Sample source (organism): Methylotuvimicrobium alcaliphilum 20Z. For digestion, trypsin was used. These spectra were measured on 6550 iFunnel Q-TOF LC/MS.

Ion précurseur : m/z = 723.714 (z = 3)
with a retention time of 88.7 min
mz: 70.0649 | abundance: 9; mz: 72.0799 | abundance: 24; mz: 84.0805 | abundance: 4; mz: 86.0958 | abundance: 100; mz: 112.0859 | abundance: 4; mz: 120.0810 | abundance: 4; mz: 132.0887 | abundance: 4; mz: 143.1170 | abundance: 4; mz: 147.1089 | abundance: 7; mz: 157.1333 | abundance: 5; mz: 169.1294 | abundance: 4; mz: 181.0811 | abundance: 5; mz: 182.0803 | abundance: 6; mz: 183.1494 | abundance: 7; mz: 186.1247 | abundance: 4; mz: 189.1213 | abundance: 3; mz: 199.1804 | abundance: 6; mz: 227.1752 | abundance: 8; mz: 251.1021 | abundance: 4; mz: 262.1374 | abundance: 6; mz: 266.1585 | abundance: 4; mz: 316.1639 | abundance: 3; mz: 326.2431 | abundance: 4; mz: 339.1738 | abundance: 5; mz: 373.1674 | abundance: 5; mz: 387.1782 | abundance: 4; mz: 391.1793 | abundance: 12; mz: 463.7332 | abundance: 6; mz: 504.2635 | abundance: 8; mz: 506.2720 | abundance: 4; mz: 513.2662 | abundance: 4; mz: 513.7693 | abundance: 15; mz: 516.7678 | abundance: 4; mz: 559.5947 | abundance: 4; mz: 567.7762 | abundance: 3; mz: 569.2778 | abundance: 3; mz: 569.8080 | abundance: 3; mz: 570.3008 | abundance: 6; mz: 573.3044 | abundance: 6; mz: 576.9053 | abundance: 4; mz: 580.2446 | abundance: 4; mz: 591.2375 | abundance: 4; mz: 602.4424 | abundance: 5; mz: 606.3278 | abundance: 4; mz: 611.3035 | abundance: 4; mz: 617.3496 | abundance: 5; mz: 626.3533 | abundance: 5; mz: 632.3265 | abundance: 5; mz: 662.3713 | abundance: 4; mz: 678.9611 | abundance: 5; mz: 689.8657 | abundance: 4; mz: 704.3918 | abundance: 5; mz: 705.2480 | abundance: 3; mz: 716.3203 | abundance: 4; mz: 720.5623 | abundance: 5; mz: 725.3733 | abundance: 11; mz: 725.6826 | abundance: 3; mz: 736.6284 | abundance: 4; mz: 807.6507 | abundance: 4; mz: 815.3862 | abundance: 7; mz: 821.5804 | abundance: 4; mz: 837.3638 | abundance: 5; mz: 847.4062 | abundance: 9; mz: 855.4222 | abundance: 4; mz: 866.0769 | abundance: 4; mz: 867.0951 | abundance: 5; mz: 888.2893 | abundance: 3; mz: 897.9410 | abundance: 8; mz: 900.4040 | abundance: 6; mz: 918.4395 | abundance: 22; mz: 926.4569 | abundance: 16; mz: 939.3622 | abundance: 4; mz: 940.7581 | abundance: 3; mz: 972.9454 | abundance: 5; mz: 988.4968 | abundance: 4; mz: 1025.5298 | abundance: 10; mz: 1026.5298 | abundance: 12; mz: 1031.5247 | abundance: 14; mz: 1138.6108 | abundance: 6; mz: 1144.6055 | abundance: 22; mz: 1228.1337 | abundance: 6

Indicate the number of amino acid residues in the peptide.
It has 20 residues.

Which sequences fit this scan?
PIVGDEPFAVILADDLIEDK
Confidence in the match: almost certain, 99%

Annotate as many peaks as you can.
262.1374: y2, 391.1793: y3, 504.2635: y4, 617.3496: y5, 847.4062: y7, 918.4395: y8, 1031.5247: y9, 1144.6055: y10, 611.3035: b6, 855.4222: b8, 926.4569: b9, 1025.5298: b10, 1138.6108: b11, 373.1674: y3-H2O, 183.1494: a2, 199.1804: IL-CO internal, 227.1752: IL internal, 316.1639: PFA internal, 326.2431: VIL internal, 70.0649: P immonium, 72.0799: V immonium, 84.0805: K-NH3 immonium, 86.0958: L/I immonium, 120.0810: F immonium, 1026.5298: b10 isotope